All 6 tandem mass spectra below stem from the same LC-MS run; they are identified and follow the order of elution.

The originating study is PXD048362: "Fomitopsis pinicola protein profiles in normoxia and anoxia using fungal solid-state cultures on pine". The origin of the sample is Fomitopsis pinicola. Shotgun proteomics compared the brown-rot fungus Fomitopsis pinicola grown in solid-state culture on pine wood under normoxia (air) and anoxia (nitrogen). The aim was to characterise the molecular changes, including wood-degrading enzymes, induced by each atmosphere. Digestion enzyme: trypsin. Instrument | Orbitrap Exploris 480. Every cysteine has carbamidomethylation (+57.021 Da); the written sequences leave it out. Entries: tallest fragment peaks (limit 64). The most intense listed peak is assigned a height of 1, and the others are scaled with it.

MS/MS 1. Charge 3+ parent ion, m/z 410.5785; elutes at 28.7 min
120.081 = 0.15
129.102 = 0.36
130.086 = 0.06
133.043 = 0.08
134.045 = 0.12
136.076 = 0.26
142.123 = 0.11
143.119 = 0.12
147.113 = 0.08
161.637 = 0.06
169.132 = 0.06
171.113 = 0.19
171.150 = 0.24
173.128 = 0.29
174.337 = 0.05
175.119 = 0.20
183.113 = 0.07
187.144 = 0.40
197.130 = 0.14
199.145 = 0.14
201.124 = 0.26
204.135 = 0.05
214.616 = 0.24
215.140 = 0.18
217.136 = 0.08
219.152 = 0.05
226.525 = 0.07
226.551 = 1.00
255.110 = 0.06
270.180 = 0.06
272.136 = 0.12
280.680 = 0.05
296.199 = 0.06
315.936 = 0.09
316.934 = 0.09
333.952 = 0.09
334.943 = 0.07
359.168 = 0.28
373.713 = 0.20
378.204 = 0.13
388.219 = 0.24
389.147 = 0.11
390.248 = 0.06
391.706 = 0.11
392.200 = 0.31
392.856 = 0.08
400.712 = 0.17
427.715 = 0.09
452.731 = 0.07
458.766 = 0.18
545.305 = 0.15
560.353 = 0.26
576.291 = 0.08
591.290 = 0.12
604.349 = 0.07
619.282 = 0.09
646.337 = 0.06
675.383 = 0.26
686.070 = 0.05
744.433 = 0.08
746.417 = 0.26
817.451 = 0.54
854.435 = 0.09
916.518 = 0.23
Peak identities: 175.119 -> y1 +R, 390.248 -> y3 +SK, 560.353 -> y5 +GL, 280.680 -> y5^2+, 675.383 -> y6 +D, 746.417 -> y7 +A, 373.713 -> y7^2+, 817.451 -> y8 +A, 916.518 -> y9 +V, 458.766 -> y9^2+, 215.140 -> b2 +IT, 197.130 -> b2-H2O, 296.199 -> b3-H2O, 187.144 -> a2, 270.180 -> int(VVA)
Peptide candidates:
1. ITVVAADGLSKR | firm, 99%

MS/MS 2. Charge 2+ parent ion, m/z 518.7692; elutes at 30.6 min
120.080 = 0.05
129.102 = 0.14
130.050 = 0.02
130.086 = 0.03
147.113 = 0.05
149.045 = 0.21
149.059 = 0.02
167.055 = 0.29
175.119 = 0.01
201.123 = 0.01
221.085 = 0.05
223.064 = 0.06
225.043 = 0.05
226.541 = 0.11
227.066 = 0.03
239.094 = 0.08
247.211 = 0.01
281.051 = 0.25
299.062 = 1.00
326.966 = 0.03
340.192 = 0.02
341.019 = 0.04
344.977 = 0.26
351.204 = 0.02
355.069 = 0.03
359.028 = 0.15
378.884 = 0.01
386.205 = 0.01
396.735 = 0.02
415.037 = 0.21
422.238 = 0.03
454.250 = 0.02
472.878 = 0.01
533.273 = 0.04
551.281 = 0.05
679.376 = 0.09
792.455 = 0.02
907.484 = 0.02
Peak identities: 147.113 -> y1 +K, 351.204 -> y3 +GF, 422.238 -> y4 +A, 551.281 -> y5 +E, 679.376 -> y6 +K, 340.192 -> y6^2+, 792.455 -> y7 +I, 396.735 -> y7^2+, 907.484 -> y8 +D, 454.250 -> y8^2+, 130.050 -> b1 +(+42.01)-S, 129.102 -> y1-H2O, 130.086 -> y1-NH3, 533.273 -> y5-H2O, 227.066 -> b2-H2O, 120.080 -> imm(F)
Peptide candidates:
1. (+42.01)-SDIKEAGFK | good, 90%

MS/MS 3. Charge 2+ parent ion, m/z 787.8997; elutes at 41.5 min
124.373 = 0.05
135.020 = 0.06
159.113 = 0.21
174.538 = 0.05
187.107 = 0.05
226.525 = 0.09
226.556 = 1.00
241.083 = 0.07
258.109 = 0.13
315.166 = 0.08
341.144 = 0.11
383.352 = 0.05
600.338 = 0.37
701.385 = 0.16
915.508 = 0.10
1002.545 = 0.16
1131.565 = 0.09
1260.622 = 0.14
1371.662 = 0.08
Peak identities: 600.338 -> y5, 701.385 -> y6 +T, 915.508 -> y8 +TL, 1002.545 -> y9 +S, 1260.622 -> y11 +EE, 187.107 -> b2 +SV, 315.166 -> b3 +Q, 1371.662 -> y12-NH3, 159.113 -> a2, 258.109 -> int(QE), 341.144 -> int(PDQ)
Peptide candidates:
1. SVQEESTLTPDQLK | good, 90%

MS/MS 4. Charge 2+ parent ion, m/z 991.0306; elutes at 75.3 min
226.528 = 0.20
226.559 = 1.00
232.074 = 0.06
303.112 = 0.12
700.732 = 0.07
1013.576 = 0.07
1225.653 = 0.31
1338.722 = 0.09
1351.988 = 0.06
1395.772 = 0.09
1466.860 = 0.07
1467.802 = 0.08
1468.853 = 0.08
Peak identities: 1013.576 -> y9, 1225.653 -> y11 +PD, 1338.722 -> y12 +I, 1395.772 -> y13 +G, 232.074 -> b2 +CA, 303.112 -> b3 +A
Peptide candidates:
1. CAALVAGIPDSVPIQTVNR | good, 90%

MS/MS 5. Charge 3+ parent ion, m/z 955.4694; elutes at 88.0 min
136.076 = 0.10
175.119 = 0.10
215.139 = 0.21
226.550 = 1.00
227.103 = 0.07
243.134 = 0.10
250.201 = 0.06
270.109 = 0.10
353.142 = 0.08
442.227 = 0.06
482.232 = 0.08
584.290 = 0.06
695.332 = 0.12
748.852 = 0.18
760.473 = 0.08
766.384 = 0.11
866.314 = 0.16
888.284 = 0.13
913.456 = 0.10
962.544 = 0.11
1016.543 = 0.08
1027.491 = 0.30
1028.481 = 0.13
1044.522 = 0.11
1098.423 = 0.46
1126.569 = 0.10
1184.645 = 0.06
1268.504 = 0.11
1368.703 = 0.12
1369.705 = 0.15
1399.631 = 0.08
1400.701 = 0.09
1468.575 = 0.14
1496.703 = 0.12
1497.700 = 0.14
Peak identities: 175.119 -> y1 +R, 695.332 -> y5, 766.384 -> y6 +A, 913.456 -> y7 +F, 1027.491 -> y8 +N, 1126.569 -> y9 +V, 1399.631 -> y12 +GDT, 1496.703 -> y13 +P, 748.852 -> y13^2+, 760.473 -> b7, 962.544 -> b9 +MA, 1368.703 -> b13, 270.109 -> int(PGD), 136.076 -> imm(Y), 1369.705 -> b13 M+1, 1497.700 -> y13 M+1
Peptide candidates:
1. VLSPHLLMAYGGEPGDTVNFAEYVER | good, 90%

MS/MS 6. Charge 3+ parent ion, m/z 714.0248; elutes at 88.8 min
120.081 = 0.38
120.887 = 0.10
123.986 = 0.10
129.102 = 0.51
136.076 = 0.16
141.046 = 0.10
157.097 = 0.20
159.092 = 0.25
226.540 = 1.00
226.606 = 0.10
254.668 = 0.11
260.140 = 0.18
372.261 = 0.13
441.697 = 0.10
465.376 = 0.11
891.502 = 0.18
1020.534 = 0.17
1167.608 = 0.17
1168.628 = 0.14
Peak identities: 372.261 -> y3 +PKK, 891.502 -> y7, 1020.534 -> y8 +E, 1167.608 -> y9 +F, 157.097 -> b2 +GV, 129.102 -> a2, 120.081 -> imm(F), 136.076 -> imm(Y), 159.092 -> imm(W)
Peptide candidates:
1. GVTWGEETLFEYLENPKK | good, 90%